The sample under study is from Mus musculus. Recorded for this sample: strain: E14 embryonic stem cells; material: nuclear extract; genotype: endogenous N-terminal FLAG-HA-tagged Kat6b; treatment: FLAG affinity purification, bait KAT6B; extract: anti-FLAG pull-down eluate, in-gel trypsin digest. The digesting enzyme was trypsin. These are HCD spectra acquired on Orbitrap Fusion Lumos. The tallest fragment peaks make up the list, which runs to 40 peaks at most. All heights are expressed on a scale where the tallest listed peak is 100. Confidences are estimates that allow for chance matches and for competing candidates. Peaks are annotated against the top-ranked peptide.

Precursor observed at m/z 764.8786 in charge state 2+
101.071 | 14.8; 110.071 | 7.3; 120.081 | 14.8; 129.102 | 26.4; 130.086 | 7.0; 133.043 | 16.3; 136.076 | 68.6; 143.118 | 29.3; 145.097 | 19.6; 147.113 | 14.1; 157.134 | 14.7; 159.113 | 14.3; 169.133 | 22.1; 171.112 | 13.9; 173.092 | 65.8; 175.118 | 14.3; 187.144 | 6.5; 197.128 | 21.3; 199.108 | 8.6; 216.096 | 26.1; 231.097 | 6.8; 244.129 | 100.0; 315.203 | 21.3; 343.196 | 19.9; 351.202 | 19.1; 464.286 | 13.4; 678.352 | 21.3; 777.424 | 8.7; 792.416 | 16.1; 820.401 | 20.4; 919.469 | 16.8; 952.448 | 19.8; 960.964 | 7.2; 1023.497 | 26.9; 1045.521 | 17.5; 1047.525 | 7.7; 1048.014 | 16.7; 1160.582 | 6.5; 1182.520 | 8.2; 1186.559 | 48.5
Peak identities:
| m/z | ion |
|---|---|
| 147.11 | y1 |
| 351.20 | y3 |
| 464.29 | y4 |
| 792.42 | y7 |
| 952.45 | y8 |
| 1023.50 | y9 |
| 1186.56 | y10 |
| 173.09 | b2 |
| 244.13 | b3 |
| 343.20 | b4 |
| 129.10 | y1-H2O |
| 130.09 | y1-NH3 |
| 145.10 | a2 |
| 315.20 | a4 |
| 143.12 | int. AV-CO |
| 171.11 | int. AV |
| 101.07 | imm. Q |
| 120.08 | imm. F |
| 133.04 | imm. C(cam) |
| 136.08 | imm. Y |
Assignment: TAAVYAC[Carbamidomethyl]AQELGFK
Posterior probability: 0.99
Bonds covered: 9 of 13 | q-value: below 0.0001 | Protein match: ATPase family AAA domain-containing protein 5 (Atad5, Q4QY64) | Residues: 1126-1139 | Taxon: Mus musculus | Stretches of unproven order: T1-A2, A8-E10, G12-F13